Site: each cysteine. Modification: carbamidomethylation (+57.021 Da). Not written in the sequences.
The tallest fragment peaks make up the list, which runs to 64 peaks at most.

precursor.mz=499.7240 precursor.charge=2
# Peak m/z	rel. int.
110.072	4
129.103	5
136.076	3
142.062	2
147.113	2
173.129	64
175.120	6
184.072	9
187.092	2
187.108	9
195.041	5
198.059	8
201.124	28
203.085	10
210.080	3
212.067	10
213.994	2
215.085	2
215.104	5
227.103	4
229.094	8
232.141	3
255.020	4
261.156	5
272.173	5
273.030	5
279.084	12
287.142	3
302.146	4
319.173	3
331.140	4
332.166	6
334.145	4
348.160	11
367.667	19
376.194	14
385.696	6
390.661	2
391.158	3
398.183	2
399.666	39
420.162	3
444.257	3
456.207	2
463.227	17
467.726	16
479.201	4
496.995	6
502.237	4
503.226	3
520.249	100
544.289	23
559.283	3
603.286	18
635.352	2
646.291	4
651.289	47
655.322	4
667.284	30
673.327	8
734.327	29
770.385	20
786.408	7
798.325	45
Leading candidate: SLMM[Oxidation]GSGSGR 0.60; or SLM[Oxidation]MGSGSGR 0.40
Source protein: TLD domain-containing protein 2 (TLDC2, A0PJX2)
Protein positions: 164-173
Fragment annotation, assuming the first: a2 (173.129), y1 (175.120), b2 (201.124), y2 (232.141), int(MM[Oxidation]) (279.084), y3-NH3 (302.146), y3 (319.173), b3 (332.166), y7²⁺ (334.145), y8-CH4SO²⁺ (367.667), y4 (376.194), y8-H2O²⁺ (390.661), y8²⁺ (399.666), y9²⁺ (456.207), y5 (463.227), precursor-CH4SO²⁺ (467.726), b4 (479.201), y6-H2O (502.237), y6-NH3 (503.226), y6 (520.249), y7-CH4SO (603.286), y7 (667.284), y8-CH4SO (734.327), y8 (798.325)

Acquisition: Biological source: Homo sapiens. Dissociation method: HCD.